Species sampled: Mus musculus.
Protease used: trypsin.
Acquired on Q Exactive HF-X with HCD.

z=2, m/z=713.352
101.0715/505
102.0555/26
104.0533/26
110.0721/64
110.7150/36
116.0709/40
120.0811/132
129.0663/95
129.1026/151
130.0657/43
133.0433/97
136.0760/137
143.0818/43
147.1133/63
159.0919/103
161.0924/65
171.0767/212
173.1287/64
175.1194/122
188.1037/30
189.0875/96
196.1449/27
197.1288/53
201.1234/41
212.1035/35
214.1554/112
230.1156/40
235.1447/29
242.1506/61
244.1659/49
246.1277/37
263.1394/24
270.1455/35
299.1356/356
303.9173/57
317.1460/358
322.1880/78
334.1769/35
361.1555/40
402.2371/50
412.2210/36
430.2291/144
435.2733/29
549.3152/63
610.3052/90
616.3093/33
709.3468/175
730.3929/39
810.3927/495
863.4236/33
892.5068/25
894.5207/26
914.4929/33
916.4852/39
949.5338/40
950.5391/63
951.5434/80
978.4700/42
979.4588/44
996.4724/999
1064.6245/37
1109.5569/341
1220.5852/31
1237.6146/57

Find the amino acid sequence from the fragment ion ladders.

With a charge of 2+, the precursor at m/z 713.352 amounts to 1424.689 Da as a neutral molecule.

y-ion ladder, read starting at the C-terminus, from H2O plus a proton (19.018):
y1 175.1194: +156.1016 = R
y2 322.1880: +147.0686 = F
y3 435.2733: +113.0853 = L/I
y4 549.3152: +114.0419 = N
y5 709.3468: +160.0316 = C(+57.02)
y6 810.3927: +101.0459 = T
y7 996.4724: +186.0797 = W
y8 1109.5569: +113.0845 = L/I
y9 1237.6146: +128.0577 = Q
Spacing between the final y ion and MH+: 188.08 = a gap, perhaps S + T

b ladder (N-terminus first), start = proton (1.007):
b2 189.0875: +188.0802 = a gap, perhaps G + M, or S + T
b3 317.1460: +128.0585 = Q
b4 430.2291: +113.0831 = L/I
b5 616.3093: +186.0802 = W

Partial sequence: [188.0802]QLWTC(+57.02)NLFR. Each L may be isoleucine.

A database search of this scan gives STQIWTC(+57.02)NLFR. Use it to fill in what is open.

- ST: calculated 188.080, observed 188.0802
Total: 1424.687 Da calculated, 1424.689 Da from the precursor.

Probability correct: 99%
Peak assignments: {"101.0715": "immonium Q", "120.0811": "immonium F", "133.0433": "immonium C(cam)", "159.0919": "immonium W", "161.0924": "a(2)+", "171.0767": "b(2)-H2O+", "175.1194": "y(1)+", "189.0875": "b(2)+", "212.1035": "TQ-H2O internal", "214.1554": "QI-CO internal", "230.1156": "TQ internal", "242.1506": "QI internal", "299.1356": "b(3)-H2O+", "317.1460": "b(3)+", "322.1880": "y(2)+", "402.2371": "a(4)+", "412.2210": "b(4)-H2O+", "430.2291": "b(4)+", "435.2733": "y(3)+", "549.3152": "y(4)+", "610.3052": "y(9)-H2O++", "616.3093": "b(5)+", "709.3468": "y(5)+", "810.3927": "y(6)+", "978.4700": "y(7)-H2O+", "996.4724": "y(7)+", "1109.5569": "y(8)+", "1220.5852": "y(9)-NH3+", "1237.6146": "y(9)+"}